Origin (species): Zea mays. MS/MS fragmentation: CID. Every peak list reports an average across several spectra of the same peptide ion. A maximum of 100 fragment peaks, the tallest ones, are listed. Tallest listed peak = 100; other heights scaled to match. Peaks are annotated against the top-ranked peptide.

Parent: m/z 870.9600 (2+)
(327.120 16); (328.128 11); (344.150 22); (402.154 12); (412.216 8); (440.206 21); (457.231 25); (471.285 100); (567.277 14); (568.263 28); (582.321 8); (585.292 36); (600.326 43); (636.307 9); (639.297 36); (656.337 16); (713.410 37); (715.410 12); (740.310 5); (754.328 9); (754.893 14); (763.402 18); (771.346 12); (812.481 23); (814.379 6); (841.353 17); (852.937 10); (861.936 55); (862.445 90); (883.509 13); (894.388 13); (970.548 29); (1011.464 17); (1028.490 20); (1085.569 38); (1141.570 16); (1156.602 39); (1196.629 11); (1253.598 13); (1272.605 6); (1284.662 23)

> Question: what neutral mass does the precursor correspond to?
Neutral mass: 1739.905 Da; formula: (m/z − 1.00728) × 2.

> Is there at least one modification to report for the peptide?
No.

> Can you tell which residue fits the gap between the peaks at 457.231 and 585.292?
Measured gap 128.061 versus residue mass 128.059: a match to glutamine (Q).

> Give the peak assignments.
471.285 [y4] | 600.326 [y5] | 713.410 [y6] | 812.481 [y7] | 883.509 [y8] | 970.548 [y9] | 1085.569 [y10] | 1156.602 [y11] | 1284.662 [y12] | 763.402 [y14^2+] | 344.150 [b3] | 457.231 [b4] | 585.292 [b5] | 656.337 [b6] | 771.346 [b7] | 1028.490 [b10] | 1141.570 [b11] | 582.321 [y5-18] | 754.893 [y14-17^2+] | 327.120 [b3-17] | 440.206 [b4-17] | 567.277 [b5-18] | 568.263 [b5-17] | 639.297 [b6-17] | 754.328 [b7-17] | 841.353 [b8-17] | 1011.464 [b10-17] | 1253.598 [b12-17] | 861.936 [parent-18^2+] | 862.445 [parent-17^2+] | 402.154 [int QADS]

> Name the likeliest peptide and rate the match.
QSQLQADSAVIEPINK (prob. 0.99)

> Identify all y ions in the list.
y4, y5, y6, y7, y8, y9, y10, y11, y12 and y14.

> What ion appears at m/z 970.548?
The ion y9 gives the peak at m/z 970.548; it corresponds to the last 9 residues (SAVIEPINK), charge 1+.

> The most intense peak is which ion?
m/z 471.285 is identified as y4, representing the last 4 residues (PINK), charge 1+.

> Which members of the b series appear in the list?
b3, b4, b5, b6, b7, b10 and b11.